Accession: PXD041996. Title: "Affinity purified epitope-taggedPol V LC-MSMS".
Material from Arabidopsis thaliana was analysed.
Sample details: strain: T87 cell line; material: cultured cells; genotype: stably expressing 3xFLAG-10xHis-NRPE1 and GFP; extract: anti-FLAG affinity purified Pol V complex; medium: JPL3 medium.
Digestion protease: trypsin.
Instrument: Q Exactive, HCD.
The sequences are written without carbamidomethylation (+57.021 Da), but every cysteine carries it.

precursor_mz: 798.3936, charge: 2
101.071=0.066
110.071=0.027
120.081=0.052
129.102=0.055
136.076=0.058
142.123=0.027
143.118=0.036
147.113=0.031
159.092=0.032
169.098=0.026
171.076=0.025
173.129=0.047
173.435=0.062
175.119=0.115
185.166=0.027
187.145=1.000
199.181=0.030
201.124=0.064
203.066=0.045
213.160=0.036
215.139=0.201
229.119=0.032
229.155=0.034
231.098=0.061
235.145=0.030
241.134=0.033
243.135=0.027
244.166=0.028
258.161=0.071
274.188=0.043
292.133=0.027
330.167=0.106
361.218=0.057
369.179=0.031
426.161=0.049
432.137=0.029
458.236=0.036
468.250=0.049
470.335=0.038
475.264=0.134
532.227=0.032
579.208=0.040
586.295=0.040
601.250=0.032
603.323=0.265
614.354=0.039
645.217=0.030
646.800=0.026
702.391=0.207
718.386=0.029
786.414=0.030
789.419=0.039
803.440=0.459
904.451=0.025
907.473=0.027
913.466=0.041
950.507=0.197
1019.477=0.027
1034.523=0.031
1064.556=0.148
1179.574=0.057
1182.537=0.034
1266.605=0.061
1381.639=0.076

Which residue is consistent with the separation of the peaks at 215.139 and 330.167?
Gap: 115.028 | Match: aspartate (D) | Residue mass: 115.027

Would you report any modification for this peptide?
Modifications to report: none.

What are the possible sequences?
TIDSDNFTVQNSVR (90%)

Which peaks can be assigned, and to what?
101.07	Imm-Q
120.08	Imm-F
173.13	TV-CO internal
175.12	y1
187.15	a2
201.12	TV internal
203.07	DS internal
215.14	b2
229.12	ID internal
274.19	y2
330.17	b3
361.22	y3
432.14	DSDN internal
458.24	y4-NH3
475.26	y4
532.23	b5
586.30	y5-NH3
603.32	y5
702.39	y6
786.41	y7-NH3
803.44	y7
950.51	y8
1064.56	y9
1179.57	y10
1266.61	y11
1381.64	y12

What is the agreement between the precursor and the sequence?
Taking 798.3866 as the calculated m/z, the error equals +8.7 ppm.

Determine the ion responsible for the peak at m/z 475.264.
At m/z 475.264: y4, corresponding to the last 4 residues (NSVR), charge 1+.